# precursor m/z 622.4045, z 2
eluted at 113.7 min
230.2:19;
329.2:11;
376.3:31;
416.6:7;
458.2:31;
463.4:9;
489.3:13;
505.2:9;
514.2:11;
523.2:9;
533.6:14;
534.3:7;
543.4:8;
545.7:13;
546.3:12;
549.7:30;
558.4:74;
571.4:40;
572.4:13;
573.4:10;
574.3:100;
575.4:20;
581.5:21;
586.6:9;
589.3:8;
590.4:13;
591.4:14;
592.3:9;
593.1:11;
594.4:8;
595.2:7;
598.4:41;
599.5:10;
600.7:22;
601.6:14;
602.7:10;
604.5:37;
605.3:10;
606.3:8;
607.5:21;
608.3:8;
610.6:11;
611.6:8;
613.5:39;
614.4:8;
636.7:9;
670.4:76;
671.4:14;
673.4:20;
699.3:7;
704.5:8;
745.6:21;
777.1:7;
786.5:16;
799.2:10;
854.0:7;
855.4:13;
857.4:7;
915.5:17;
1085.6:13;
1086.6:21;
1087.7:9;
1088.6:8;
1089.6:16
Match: (tmt)-VELVPTK(tmt) 90%
Modified residues: a TMT 6/10/11-plex tag on the N-terminus and a TMT 6/10/11-plex tag on K7 | Molecular formula: C52[13C]8H104N10[15N]2O15 | Calculated monoisotopic mass: 1242.7953 Da | Intensity explained: 38% | Bonds covered: 5 of 6 | Organism: Mus musculus | Measured neutral mass: 1242.794 Da
Matched peaks:
230.2:19 (?);
329.2:11 (b1);
376.3:31 (y1);
416.6:7 (?);
458.2:31 (b2);
463.4:9 (?);
489.3:13 (?);
505.2:9 (?);
514.2:11 (?);
523.2:9 (?);
533.6:14 (?);
534.3:7 (?);
543.4:8 (a3);
545.7:13 (?);
546.3:12 (?);
549.7:30 (?);
558.4:74 (?);
571.4:40 (b3);
572.4:13 (b3 13C);
573.4:10 (?);
574.3:100 (y3);
575.4:20 (y3 13C);
581.5:21 (?);
586.6:9 (?);
589.3:8 (?);
590.4:13 (?);
591.4:14 (?);
592.3:9 (?);
593.1:11 (?);
594.4:8 (?);
595.2:7 (?);
598.4:41 (?);
599.5:10 (?);
600.7:22 (?);
601.6:14 (?);
602.7:10 (?);
604.5:37 (?);
605.3:10 (?);
606.3:8 (?);
607.5:21 (?);
608.3:8 (?);
610.6:11 (?);
611.6:8 (?);
613.5:39 (prec-H2O^2+);
614.4:8 (?);
636.7:9 (?);
670.4:76 (b4);
671.4:14 (b4 13C);
673.4:20 (y4);
699.3:7 (?);
704.5:8 (?);
745.6:21 (?);
777.1:7 (?);
786.5:16 (y5);
799.2:10 (?);
854.0:7 (?);
855.4:13 (?);
857.4:7 (?);
915.5:17 (y6);
1085.6:13 (?);
1086.6:21 (?);
1087.7:9 (?);
1088.6:8 (?);
1089.6:16 (?)

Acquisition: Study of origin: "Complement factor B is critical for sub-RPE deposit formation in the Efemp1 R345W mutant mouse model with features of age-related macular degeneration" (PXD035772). Species sampled: Mus musculus. Whole eyes minus lens; reduction, alkylation, ethanol-chloroform precipitation, trypsin digestion, TMT11 labelling, pooled, high-pH reversed-phase fractionation into 12 fractions, SPS-MS3 on Orbitrap Fusion Lumos. Digestion was done with trypsin. Mass spectrometer: Orbitrap Fusion Lumos. Fragmentation method: CID. Fragment m/z values are accurate only to about 0.5.